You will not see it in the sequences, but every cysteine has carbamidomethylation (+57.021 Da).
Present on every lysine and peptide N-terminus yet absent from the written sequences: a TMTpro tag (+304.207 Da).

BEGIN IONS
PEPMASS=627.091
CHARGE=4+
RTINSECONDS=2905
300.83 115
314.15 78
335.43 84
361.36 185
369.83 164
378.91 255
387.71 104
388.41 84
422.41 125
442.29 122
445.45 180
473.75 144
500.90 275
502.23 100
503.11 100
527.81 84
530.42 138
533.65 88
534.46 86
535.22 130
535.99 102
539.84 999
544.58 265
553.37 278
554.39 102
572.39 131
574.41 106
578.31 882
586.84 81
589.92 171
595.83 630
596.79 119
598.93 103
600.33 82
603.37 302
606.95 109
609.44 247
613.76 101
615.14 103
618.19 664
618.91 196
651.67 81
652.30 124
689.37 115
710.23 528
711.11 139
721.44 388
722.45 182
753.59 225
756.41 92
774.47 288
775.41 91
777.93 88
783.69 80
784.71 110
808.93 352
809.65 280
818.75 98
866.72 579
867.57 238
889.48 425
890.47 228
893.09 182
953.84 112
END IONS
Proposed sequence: HASSSPESPKPAPAPGSHR
Confidence in the match: 99%
Modifications: only the fixed ones | Calculated monoisotopic mass: 2504.3381 Da | Intensity explained: 57% | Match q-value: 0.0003 | From protein: Serine/arginine repetitive matrix protein 2 (SRRM2, Q9UQ35) | Protein positions: 433-451
Labelled peaks: y5 553.37, y7 721.44, y9 889.48, y9++ 445.45, y11++ 710.23, y12++ 753.59, y14++ 866.72, y14+++ 578.31, y16++ 953.84, b1 442.29, b3 600.33, b3++ 300.83, b5 774.47, b7++ 500.90, b8++ 544.58, b10++ 808.93, b10+++ 539.84, b12++ 893.09, b12+++ 595.83, b5-H2O 756.41, y5 13C 554.39, y7 13C 722.45, b5 13C 775.41, y9 13C 890.47

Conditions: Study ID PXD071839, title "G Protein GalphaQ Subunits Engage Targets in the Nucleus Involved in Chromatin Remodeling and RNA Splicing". The origin of the sample is Homo sapiens. Experimental condition: strain: HEK293A; material: cells; extract: streptavidin pulldown of biotinylated proteins; multiplexed conditions: Galphaq(Q209L)-TurboID, Galphaq(wild type)-TurboID, TurboID-CaaX control. Digest: trypsin. MS/MS on Orbitrap Fusion, fragmentation by CID. Fragment masses are of low resolution, good to about 0.5 m/z.